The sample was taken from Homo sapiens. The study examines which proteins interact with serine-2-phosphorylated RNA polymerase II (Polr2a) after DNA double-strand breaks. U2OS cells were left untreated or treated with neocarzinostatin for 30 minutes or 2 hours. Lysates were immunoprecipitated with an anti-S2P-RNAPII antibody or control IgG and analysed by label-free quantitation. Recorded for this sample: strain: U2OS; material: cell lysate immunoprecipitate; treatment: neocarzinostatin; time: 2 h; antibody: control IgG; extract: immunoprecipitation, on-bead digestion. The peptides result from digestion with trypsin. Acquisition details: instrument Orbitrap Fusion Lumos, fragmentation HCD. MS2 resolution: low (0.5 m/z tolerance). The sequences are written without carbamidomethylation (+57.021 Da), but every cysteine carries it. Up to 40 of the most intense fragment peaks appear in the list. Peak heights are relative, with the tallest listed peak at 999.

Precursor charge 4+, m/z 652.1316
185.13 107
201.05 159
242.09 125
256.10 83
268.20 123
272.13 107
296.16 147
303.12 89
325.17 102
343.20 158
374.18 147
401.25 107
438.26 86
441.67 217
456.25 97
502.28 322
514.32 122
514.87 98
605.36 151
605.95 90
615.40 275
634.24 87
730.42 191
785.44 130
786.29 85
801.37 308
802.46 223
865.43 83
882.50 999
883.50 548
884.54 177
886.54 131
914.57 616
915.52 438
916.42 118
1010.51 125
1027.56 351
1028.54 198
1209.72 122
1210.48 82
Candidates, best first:
  TIRTEEAILISLAALQPGLIQAGAR: 0.90
Mods: none; Precursor mass error: +0.4 ppm; From protein: 28S rRNA (uridine-N(3))-methyltransferase (SPOUT1, Q5T280); Position in protein: 350-374; Species: Homo sapiens; Order taken from the database: T1-E6, I10-Q16, G18-L19, G23-R25
Annotation:
303.12 → y3
343.20 → a3
374.18 → y4
401.25 → b7(2+)
441.67 → y9(2+)
502.28 → y5
514.32 → b9(2+)
615.40 → y6
730.42 → b6
785.44 → y8
786.29 → y8 isotope
801.37 → b7
865.43 → y9-17
882.50 → y9
883.50 → y9 isotope
914.57 → b8
915.52 → b8 isotope
1010.51 → y10 or b9-17
1027.56 → b9
1028.54 → b9 isotope
1209.72 → b11-18